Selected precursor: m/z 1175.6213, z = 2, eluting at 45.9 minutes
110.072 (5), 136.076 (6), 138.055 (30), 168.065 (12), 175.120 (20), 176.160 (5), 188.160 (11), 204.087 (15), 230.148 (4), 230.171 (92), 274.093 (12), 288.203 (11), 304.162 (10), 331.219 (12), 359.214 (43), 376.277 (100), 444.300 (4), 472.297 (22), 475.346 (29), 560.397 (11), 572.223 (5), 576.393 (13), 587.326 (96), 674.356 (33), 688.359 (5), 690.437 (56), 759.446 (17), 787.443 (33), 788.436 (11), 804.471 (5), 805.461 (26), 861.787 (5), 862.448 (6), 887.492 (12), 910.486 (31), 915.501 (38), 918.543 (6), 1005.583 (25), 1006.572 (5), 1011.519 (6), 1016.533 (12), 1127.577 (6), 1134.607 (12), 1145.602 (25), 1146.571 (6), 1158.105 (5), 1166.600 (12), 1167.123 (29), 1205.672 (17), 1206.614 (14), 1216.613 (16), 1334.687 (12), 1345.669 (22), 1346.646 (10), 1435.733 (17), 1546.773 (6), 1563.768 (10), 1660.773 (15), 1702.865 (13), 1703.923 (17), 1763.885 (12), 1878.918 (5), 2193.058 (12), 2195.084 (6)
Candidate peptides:
  (tmt)-ELDSLQTEAESLDNTVK(tmt): confident
Formula: C94[13C]8H170N22[15N]2O38 | Monoisotopic mass: 2349.2317 Da | Error: -1.6 ppm | Intensity explained: 70% | Bonds covered: 16 of 16 | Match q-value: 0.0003 | Protein: Laminin subunit beta-1 (LAMB1, P07942) | Precursor neutral mass: 2349.228 Da | Stretches of unproven order: none
Identified fragments:
110.072 5 n/a
136.076 6 n/a
138.055 30 n/a
168.065 12 n/a
175.120 20 n/a
176.160 5 n/a
188.160 11 n/a
204.087 15 n/a
230.148 4 n/a
230.171 92 cleaved tag
274.093 12 n/a
288.203 11 n/a
304.162 10 n/a
331.219 12 a1
359.214 43 b1
376.277 100 y1
444.300 4 a2
472.297 22 b2
475.346 29 y2
560.397 11 n/a
572.223 5 n/a
576.393 13 y3
587.326 96 b3
674.356 33 b4
688.359 5 n/a
690.437 56 y4
759.446 17 a5
787.443 33 b5
788.436 11 y5-NH3
804.471 5 n/a
805.461 26 y5
861.787 5 n/a
862.448 6 n/a
887.492 12 n/a
910.486 31 n/a
915.501 38 b6
918.543 6 y6
1005.583 25 y7
1006.572 5 n/a
1011.519 6 n/a
1016.533 12 b7
1127.577 6 b8-H2O
1134.607 12 y8
1145.602 25 b8
1146.571 6 n/a
1158.105 5 n/a
1166.600 12 precursor-H2O²⁺
1167.123 29 precursor-NH3²⁺
1205.672 17 y9
1206.614 14 n/a
1216.613 16 b9
1334.687 12 y10
1345.669 22 b10
1346.646 10 n/a
1435.733 17 y11
1546.773 6 y12-NH3
1563.768 10 n/a
1660.773 15 n/a
1702.865 13 n/a
1703.923 17 n/a
1763.885 12 n/a
1878.918 5 n/a
2193.058 12 n/a
2195.084 6 n/a

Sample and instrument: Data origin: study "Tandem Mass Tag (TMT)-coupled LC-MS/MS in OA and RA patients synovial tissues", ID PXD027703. Sample from Homo sapiens. The sample was digested using trypsin. Mass spectrometer: Q Exactive. Fragmentation method: HCD.